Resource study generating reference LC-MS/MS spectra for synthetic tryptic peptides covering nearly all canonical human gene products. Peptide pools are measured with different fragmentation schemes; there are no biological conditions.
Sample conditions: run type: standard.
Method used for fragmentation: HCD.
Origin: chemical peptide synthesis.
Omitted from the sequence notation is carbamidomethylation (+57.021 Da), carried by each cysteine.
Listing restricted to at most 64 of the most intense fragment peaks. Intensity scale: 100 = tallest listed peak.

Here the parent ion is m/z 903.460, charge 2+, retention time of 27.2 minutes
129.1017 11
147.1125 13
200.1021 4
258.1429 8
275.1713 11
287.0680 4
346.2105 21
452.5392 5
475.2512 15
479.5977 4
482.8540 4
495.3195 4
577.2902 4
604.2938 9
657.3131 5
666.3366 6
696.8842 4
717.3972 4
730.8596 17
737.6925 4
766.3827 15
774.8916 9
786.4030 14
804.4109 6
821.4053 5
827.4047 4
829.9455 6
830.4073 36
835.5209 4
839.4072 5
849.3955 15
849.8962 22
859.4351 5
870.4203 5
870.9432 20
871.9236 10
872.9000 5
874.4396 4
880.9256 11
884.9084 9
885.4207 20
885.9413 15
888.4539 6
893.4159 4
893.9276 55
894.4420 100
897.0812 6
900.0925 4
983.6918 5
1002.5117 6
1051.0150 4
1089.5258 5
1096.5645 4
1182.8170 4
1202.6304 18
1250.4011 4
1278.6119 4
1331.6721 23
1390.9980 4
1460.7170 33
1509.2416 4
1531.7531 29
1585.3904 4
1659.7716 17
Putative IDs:
- FSGLGARANQSLEEAQK (0.99)
Modified residues: none
Chemical formula: C76H124N24O27
Monoisotopic mass: 1804.9068 Da
Bond coverage: 7 of 16
Precursor neutral mass: 1804.905 Da
Residues the ladder does not order: F1-S2, G3-Q10, S11-L12
Annotation:
129.10,y1-H2O
147.11,y1
200.10,internal-AQ
258.14,y2-NH3
275.17,y2
346.21,y3
475.25,y4
604.29,y5
666.34,b13++
730.86,b14++
766.38,b15++
786.40,y15++
804.41,y7
821.41,b16-H2O++
830.41,b16++
1002.51,b10
1202.63,b12
1331.67,b13
1460.72,b14
1531.75,b15